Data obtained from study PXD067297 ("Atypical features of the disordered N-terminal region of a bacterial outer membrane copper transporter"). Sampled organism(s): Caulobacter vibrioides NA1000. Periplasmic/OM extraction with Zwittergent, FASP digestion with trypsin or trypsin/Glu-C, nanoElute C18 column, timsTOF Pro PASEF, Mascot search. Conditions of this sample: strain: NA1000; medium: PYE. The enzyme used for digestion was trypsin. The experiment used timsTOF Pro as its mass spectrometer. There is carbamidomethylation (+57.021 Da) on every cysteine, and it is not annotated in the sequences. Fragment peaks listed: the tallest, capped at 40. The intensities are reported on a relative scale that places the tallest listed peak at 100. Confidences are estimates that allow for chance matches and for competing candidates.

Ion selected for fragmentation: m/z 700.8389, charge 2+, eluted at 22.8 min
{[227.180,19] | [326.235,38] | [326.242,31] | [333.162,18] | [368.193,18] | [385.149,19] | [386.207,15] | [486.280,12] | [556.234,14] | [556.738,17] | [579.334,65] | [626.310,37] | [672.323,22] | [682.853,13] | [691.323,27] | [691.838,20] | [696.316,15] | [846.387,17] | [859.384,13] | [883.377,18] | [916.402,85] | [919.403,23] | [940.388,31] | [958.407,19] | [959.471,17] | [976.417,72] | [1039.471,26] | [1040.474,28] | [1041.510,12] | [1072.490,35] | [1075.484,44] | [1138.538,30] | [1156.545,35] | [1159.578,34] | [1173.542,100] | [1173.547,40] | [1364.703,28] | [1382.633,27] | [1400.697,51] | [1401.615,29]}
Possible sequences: {"NLTGVGYEEYQK": "99%"}
Mods: none
Formula: C62H93N15O22
Bonds covered: 6 of 11
Species: Caulobacter vibrioides
Neutral mass: 1399.663 Da
Residues whose order the peaks leave open: N1-L2, E8-K12
Ion assignments:
1173.542,y(10)
916.402,y(7)
1072.490,y(9)
691.838,prec-H2O²⁺
368.193,b(4)-H2O
386.207,b(4)
696.316,y(5)
859.384,y(6)